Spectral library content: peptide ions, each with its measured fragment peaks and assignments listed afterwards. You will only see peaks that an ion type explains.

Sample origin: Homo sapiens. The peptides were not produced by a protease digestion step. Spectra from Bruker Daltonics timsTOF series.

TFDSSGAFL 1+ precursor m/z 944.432
249.12 5 b2
303.13 6 internal-SSGA
364.15 21 b3
433.17 10 b4-18
451.18 19 b4
494.24 10 y5
520.20 31 b5-18
538.21 21 b5
577.22 36 b6-18
595.23 17 b6
638.27 39 a7
648.26 100 b7-18
666.27 66 b7
678.28 8 y7-18
696.31 6 y7
785.34 13 a8
795.33 42 b8-18
813.34 34 b8
926.42 4 prec-18
927.44 14 prec-17
Estimated probability: 99%

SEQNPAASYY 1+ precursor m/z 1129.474
459.17 10 b4
539.21 8 b5-17
610.24 8 b6-17
627.27 12 b6
653.29 5 y6-18
671.30 100 y6
681.28 12 b7-17
698.30 68 b7
785.34 50 b8
786.33 4 b8 13C
896.37 4 y8-17
930.40 5 b9-18
931.39 11 b9-17
948.40 18 b9
1111.45 12 prec-18
Estimated probability: 90%
Next best: SENQPAASYY - 10%

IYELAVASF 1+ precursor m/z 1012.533
249.16 19 a2
277.15 24 b2
284.20 10 internal-LAV
296.15 9 internal-ELA-18
314.17 18 internal-ELA
355.23 11 internal-LAVA
378.20 6 a3
406.19 89 b3
413.24 11 internal-ELAV
477.23 100 internal-YELA
519.27 19 b4
520.27 9 b4 13C
562.31 26 a5
590.32 69 b5
591.31 23 b5 13C
671.38 6 b6-18
689.38 44 b6
718.36 6 y7-18
736.39 16 y7
760.42 14 b7
881.43 10 y8-18
Estimated probability: 99%

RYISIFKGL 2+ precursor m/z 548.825
416.22 2 b3-17
433.25 2 b3
464.27 2 y4
502.27 4 b4-18
520.28 14 b4
540.31 3 prec-17^2
605.37 22 a5
616.34 3 b5-17
633.37 46 b5
752.45 20 a6
780.43 68 b6
908.53 2 b7
937.55 1 a8
947.52 10 b8-18
965.55 14 b8
1096.63 100 prec
Estimated probability: 99%